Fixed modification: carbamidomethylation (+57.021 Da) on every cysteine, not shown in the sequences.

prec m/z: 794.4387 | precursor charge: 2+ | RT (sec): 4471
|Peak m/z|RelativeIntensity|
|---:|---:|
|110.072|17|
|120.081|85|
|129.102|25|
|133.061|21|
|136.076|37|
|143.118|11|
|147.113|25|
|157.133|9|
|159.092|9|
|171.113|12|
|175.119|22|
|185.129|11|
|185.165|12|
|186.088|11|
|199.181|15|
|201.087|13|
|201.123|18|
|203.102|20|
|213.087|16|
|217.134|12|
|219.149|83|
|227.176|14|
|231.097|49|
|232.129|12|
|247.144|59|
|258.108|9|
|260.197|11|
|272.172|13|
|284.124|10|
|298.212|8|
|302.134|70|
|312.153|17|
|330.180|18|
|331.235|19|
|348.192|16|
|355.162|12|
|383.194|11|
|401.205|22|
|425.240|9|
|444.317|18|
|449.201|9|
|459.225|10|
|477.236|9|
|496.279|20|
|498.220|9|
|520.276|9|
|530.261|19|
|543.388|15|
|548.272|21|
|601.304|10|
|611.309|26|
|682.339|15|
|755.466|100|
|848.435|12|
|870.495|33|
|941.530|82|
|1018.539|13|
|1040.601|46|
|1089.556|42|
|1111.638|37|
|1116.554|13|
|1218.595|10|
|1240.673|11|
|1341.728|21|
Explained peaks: 147.11: y(1) +K, 260.20: y(2) +I, 331.24: y(3) +A, 444.32: y(4) +L, 543.39: y(5) +V, 755.47: y(7) +PD, 870.50: y(8) +D, 941.53: y(9) +A, 1040.60: y(10) +V, 1111.64: y(11) +A, 1240.67: y(12) +E, 1341.73: y(13) +T, 247.14: b(2) +FV, 348.19: b(3) +T, 477.24: b(4) +E, 548.27: b(5) +A, 129.10: y(1)-H2O, 330.18: b(3)-H2O, 459.23: b(4)-H2O, 530.26: b(5)-H2O, 219.15: a(2), 520.28: a(5), 143.12: int. AV-CO, 157.13: int. LA-CO, 171.11: int. AV, 185.13: int. LA, 201.09: int. EA, 201.12: int. VT, 203.10: int. TE-CO, 213.09: int. DP, 231.10: int. TE, 284.12: int. ADP, 298.21: int. LAI, 302.13: int. TEA, 312.15: int. PDV, 383.19: int. VADP, 401.21: int. VTEA, 425.24: int. PDVL, 496.28: int. PDVLA, 120.08: imm F
Candidate: FVTEAVADPDVLAIK [0.99]
Formula: C73H118N16O23 | Theoretical neutral mass: 1586.8556 Da | Error: +4.6 ppm | Matched intensity: 75% | Bonds covered: 12 of 14 | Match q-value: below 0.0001 | Neutral mass: 1586.863 Da

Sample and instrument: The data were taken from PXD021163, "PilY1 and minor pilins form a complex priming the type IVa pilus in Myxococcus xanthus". Biological source: Myxococcus xanthus DK 1622. Sample conditions: strain: DK1622 derivative. Enzymatic digestion was performed using trypsin. Run on Q Exactive.